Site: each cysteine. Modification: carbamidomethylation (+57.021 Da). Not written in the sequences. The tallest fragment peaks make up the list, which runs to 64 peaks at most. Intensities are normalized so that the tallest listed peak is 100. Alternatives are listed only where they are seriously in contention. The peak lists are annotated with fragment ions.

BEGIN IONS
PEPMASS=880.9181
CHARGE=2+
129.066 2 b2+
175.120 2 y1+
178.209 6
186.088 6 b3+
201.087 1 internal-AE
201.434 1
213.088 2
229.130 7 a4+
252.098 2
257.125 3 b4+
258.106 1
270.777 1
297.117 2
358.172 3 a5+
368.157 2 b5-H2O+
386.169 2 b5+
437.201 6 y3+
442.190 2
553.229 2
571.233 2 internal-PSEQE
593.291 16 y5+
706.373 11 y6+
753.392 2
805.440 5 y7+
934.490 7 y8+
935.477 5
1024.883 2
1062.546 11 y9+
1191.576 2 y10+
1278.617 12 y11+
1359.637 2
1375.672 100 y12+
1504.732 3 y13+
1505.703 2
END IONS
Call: GAGAEPSEQEVLGVMMR
Certainty: very high, 99%
PTMs: none
Calculated monoisotopic mass: 1759.8233 Da
Error: -0.9 ppm
Bond coverage: 13 of 16
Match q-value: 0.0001
Organism: Trichoplusia ni
Order not fixed by the main ion series: G1-A2, G13-V14

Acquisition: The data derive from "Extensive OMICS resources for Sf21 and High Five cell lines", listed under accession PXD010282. The study's record names Spodoptera frugiperda and Trichoplusia ni. Conditions of this sample: strain: High Five; material: cells; extract: tryptic peptides, high pH reversed-phase prefractionated; method: MaxQuant Andromeda peak list, HCD FTMS. Protease for the digest: trypsin. Peaks come from MaxQuant's processed lists, in which most multiply charged fragments are given as 1+.